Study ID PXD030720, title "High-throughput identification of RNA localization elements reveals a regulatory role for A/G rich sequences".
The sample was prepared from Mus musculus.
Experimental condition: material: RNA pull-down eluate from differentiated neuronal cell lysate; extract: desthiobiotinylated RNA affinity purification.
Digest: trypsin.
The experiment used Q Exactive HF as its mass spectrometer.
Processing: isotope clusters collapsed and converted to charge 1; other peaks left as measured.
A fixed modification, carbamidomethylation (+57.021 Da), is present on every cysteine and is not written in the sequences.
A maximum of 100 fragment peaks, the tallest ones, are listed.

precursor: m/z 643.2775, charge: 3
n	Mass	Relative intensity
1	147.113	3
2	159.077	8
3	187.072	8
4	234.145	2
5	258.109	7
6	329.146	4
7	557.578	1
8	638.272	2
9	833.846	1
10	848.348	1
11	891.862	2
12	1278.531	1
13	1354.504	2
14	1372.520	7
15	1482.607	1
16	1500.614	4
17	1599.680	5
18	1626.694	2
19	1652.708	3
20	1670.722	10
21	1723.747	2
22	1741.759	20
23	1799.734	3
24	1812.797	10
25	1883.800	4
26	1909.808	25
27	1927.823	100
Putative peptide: DAAAVKPTENNEEESASK plus a calcium ion in place of two protons (+37.947 Da), site not determined
Probability correct: 0.90
Ion assignments:
147.113 → y1 +K
234.145 → y2 +S
1372.520 → y12
1500.614 → y13 +K
1599.680 → y14 +V
1670.722 → y15 +A
557.578 → y15+++
1741.759 → y16 +A
1812.797 → y17 +A
187.072 → b2 +DA
258.109 → b3 +A
329.146 → b4 +A
1278.531 → b12
1354.504 → y12-H2O
1482.607 → y13-H2O
1652.708 → y15-H2O
1723.747 → y16-H2O
159.077 → a2
1927.823 → prec